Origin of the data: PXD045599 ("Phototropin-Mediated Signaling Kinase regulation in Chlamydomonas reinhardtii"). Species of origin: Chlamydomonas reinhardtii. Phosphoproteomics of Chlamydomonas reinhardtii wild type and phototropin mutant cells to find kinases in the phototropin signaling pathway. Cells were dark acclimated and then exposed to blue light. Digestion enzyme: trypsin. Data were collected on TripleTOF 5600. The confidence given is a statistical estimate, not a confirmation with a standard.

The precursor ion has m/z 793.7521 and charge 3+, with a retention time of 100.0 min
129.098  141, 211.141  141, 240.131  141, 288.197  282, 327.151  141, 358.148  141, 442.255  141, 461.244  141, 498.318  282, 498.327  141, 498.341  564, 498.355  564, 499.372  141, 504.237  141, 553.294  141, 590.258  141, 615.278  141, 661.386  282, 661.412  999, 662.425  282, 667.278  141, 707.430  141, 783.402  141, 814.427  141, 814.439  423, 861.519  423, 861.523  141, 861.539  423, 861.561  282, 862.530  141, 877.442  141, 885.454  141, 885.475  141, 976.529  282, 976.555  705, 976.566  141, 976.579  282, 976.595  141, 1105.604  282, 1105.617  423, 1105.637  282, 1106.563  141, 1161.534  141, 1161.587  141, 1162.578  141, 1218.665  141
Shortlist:
* SKEALEGVAM[+15.9949]ELEDSLYPLLR (0.90)
Molecular formula: C104H171N25O36S; Explained intensity: 34%; Bond coverage: 8 of 20; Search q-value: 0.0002; From protein: malate dehydrogenase (NADP(+)) (NADP-mdh, Q9FNS5); Location: 112-132; Species: Chlamydomonas reinhardtii; Observed mass: 2378.234 Da; Order not fixed by the main ion series: S1-V8, M10-E11, S15-L16, P18-R21
What each peak is: y4 498.341; y9 2+ 553.294; y5 661.412; y13 2+ 783.402; b8 814.427; y7 861.519; b9 885.475; y8 976.555; y9 1105.604; b11 1161.534; y10 1218.665